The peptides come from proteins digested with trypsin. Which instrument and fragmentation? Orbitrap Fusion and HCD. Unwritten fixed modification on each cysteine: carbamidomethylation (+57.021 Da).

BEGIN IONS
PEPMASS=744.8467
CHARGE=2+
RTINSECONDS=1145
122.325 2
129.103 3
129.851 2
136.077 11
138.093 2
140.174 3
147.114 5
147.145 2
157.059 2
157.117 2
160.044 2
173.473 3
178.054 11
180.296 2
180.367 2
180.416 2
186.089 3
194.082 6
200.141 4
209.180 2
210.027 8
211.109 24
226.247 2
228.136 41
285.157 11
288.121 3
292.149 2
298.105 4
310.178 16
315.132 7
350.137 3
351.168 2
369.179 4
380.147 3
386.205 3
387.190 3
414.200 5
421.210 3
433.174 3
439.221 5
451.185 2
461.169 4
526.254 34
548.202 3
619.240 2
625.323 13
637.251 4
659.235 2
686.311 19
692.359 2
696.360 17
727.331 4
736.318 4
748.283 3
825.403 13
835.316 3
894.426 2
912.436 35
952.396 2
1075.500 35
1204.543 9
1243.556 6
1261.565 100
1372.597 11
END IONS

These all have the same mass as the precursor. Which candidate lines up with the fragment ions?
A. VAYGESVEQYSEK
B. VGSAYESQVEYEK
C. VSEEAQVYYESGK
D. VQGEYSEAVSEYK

VQGEYSEAVSEYK, labeled D.

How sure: almost certain, 99%
Peak identities: y_1-H2O 129.103, Imm-Y 136.077, y_1 147.114, int QG 186.089, a_2 200.141, b_2-NH3 211.109, b_2 228.136, b_3 285.157, int SEA 288.121, y_2 310.178, int QGE 315.132, int GEY 350.137, int EYS 380.147, a_4 386.205, int SEAV 387.190, b_4 414.200, y_3-H2O 421.210, y_3 439.221, int YSEA 451.185, y_4 526.254, y_5 625.323, y_12-H2O++ 686.311, y_6 696.360, y_7 825.403, y_8-H2O 894.426, y_8 912.436, y_9 1075.500, y_10 1204.543, y_11-H2O 1243.556, y_11 1261.565, y_12-NH3 1372.597